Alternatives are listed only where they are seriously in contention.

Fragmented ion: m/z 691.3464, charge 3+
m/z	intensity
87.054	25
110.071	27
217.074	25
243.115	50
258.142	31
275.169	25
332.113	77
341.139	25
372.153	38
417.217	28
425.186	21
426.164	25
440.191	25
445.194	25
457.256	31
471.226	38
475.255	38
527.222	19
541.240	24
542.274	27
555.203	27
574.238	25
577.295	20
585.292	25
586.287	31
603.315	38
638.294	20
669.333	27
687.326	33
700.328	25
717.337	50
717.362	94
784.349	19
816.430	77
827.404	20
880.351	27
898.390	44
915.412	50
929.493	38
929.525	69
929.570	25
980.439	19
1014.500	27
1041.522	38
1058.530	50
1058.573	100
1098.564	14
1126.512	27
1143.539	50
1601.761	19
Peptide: TDDLELNNVEIVNQEAQK
Match confidence: almost certain, 99%
PTMs: none | Molecular formula: C86H142N24O35 | Mass error: +5.0 ppm | Bonds covered: 12 of 17 | Measured neutral mass: 2071.017 Da
What each peak is: 275.169 (y2), 475.255 (y4), 603.315 (y5), 717.362 (y6), 816.430 (y7), 929.493 (y8), 1058.530 (y9), 332.113 (b3), 445.194 (b4), 574.238 (b5), 687.326 (b6), 915.412 (b8), 1014.500 (b9), 1143.539 (b10), 258.142 (y2-NH3), 457.256 (y4-H2O), 585.292 (y5-H2O), 586.287 (y5-NH3), 700.328 (y6-NH3), 1041.522 (y9-NH3), 669.333 (b6-H2O), 784.349 (b7-NH3), 898.390 (b8-NH3), 1126.512 (b10-NH3), 243.115 (internal-NQ), 372.153 (internal-NQE), 471.226 (internal-ELNN), 87.054 (Imm-N)

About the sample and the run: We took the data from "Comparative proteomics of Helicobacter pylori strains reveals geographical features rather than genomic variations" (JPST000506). The sample: organism: Helicobacter pylori. Digested with trypsin.